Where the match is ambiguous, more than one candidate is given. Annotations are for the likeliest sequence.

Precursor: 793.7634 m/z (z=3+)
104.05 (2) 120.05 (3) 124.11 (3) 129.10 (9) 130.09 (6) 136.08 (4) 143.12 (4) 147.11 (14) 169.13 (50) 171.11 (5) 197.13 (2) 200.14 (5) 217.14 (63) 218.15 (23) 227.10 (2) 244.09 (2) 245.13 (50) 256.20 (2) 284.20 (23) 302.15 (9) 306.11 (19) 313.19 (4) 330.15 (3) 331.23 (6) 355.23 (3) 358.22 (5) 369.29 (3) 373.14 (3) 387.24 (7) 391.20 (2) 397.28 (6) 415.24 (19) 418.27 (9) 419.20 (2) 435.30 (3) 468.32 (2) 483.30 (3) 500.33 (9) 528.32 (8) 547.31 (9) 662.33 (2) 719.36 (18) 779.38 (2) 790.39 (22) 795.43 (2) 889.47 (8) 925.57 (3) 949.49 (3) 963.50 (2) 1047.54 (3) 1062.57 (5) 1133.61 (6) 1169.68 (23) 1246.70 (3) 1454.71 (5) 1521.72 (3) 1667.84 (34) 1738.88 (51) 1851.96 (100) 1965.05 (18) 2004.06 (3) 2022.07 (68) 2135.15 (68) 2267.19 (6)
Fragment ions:
147.11,y1
218.15,y2
331.23,y3
418.27,y4
547.31,y5
662.33,y6
719.36,y7
790.39,y8
889.47,y9
1047.54,y11
1454.71,y14
1667.84,y16
1738.88,y17
1851.96,y18
1965.05,y19
2022.07,y20
2135.15,y21
1133.61,y22^2
245.13,b2
358.22,b3
415.24,b4
528.32,b5
925.57,b9
1169.68,b11
129.10,y1-H2O
130.09,y1-NH3
200.14,y2-H2O
2004.06,y20-H2O
217.14,a2
387.24,a4
500.33,a5
143.12,int. LG-CO
171.11,int. LG
244.09,int. AGD
284.20,int. LGI
302.15,int. MLG
355.23,int. GILA
373.14,int. AGDE
397.28,int. LGIL
104.05,imm(M)
136.08,imm(Y)
Candidate: LMLGILAGRPFYSAVAGDESIAK [0.99]
Chemical formula: C108H175N27O31S
Calculated monoisotopic mass: 2378.2668 Da
Share of listed intensity explained: 85%
Backbone bonds with an ion: 19 of 22
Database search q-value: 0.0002
Source protein: 3-phosphoshikimate 1-carboxyvinyltransferase (aroA, P20691)

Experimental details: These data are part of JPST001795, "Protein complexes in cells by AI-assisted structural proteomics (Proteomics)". Source species: Bacillus subtilis subsp. subtilis str. 168. Sample conditions: strain: 168. The protein sample was treated with trypsin for digestion. The data come from Q Exactive.